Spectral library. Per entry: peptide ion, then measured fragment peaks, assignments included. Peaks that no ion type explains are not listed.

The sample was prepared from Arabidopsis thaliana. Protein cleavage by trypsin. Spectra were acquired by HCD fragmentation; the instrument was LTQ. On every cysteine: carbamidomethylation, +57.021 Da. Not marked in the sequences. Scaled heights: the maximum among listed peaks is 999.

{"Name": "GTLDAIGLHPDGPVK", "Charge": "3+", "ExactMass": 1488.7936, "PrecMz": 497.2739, "ions": [[110.071, 676, "imm(H)"], [129.102, 942, "y_1-H2O"], [130.086, 671, "y_1-NH3"], [131.081, 629, "a_2"], [147.112, 999, "y_1"], [159.076, 746, "b_2"], [244.164, 951, "a_3"], [254.148, 355, "b_3-H2O"], [300.154, 415, "int LDA"], [357.177, 318, "int DAIG"], [400.255, 477, "y_4"], [460.252, 352, "y_9++"], [516.792, 349, "y_10++"], [552.310, 401, "y_11++"], [609.827, 618, "y_12++"], [612.333, 903, "y_6"], [919.493, 417, "y_9"]]}
Estimated confidence: 0.99

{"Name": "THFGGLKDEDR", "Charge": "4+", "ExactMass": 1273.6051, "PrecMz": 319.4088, "ions": [[110.071, 855, "imm(H)"], [120.081, 999, "imm(F)"], [175.119, 365, "y_1"], [239.113, 77, "b_2"], [290.146, 67, "y_2"], [331.658, 85, "y_5++"], [534.214, 113, "y_4"]]}
Estimated confidence: 0.99